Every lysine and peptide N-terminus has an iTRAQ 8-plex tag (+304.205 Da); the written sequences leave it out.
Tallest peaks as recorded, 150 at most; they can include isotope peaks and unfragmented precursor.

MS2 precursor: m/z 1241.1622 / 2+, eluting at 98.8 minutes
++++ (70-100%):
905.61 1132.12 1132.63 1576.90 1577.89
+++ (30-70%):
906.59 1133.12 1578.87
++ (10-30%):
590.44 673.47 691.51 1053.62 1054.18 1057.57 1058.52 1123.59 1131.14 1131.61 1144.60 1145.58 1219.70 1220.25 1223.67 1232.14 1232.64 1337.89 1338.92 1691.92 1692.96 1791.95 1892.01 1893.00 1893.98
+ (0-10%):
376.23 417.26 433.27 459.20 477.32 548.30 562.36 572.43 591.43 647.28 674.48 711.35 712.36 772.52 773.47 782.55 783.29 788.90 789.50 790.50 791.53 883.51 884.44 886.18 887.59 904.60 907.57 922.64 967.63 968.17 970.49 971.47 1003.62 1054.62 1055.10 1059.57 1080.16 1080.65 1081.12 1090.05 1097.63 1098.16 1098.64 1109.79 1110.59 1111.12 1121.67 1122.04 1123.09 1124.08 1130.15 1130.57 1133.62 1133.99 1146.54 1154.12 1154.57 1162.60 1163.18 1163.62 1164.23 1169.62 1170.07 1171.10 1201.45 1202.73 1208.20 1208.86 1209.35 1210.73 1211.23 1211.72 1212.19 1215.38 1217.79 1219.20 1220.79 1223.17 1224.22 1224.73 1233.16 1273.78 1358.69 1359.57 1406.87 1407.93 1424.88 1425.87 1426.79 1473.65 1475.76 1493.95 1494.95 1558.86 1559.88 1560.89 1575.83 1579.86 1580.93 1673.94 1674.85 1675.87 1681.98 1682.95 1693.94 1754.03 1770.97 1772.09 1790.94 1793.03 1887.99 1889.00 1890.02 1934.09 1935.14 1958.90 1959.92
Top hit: ATLTVN[Deamidated]KSSSTAYMELR
P(correct): 90%
Not ruled out: -
Chemical formula: C93[13C]14H181N27[15N]2O35S
Explained intensity: 52%
Bond coverage: 14 of 16
Measured neutral mass: 2480.310 Da
Residues whose order the peaks leave open: E15-R17
Matched peaks: y11 = 1576.90, y11 M+1 = 1577.89, b6 = 905.61, b6 M+1 = 906.59, y12 M+1 = 1692.96, y12 = 1691.92, y10 = 1144.60, prec-H2O^2 = 1232.14, y14 M+1 = 1893.00, y10 M+1 = 1145.58, y14 = 1892.01, y9 = 1057.57, b7 = 1337.89, b3 = 590.44, y16^2 = 1053.62, b4 = 691.51, b4-H2O = 673.47, y9 M+1 = 1058.52, b7 M+1 = 1338.92, y13 M+1 = 1791.95, b1 = 376.23, b5-H2O = 772.52, b5 = 790.50, y13 = 1790.94, y8 = 970.49, y5 = 711.35, y7 = 883.51, b2 = 477.32, y6 = 782.55, y4 = 548.30, b3-H2O = 572.43, b12 M+1 = 1772.09, b8-H2O = 1406.87, b13 = 1934.09, y8 M+1 = 971.47, b12 = 1770.97, b6-H2O = 887.59, y11-NH3 = 1559.88, b11-H2O = 1681.98, b13 M+1 = 1935.14, b8 = 1424.88, b3 M+1 = 591.43, y11-H2O = 1558.86, y7 M+1 = 884.44, y12-NH3 = 1674.85, b12-NH3 = 1754.03, b9-H2O = 1493.95, y12-NH3 M+1 = 1675.87, a3 = 562.36, b5-H2O M+1 = 773.47, y3 = 417.26, y11-NH3 M+1 = 1560.89, b8 M+1 = 1425.87, y12-H2O = 1673.94, b5 M+1 = 791.53

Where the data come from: Sampled organism(s): Mus musculus. The sample: material: brain; treatment: in vivo formaldehyde crosslinking (transcardiac perfusion); extract: anti-PrP immunoprecipitation eluate (HuM-D18 Fab), tryptic peptides. The digest was prepared with trypsin. Instrument: Orbitrap Fusion; fragmentation: CID. Fragment m/z values are accurate only to about 0.5.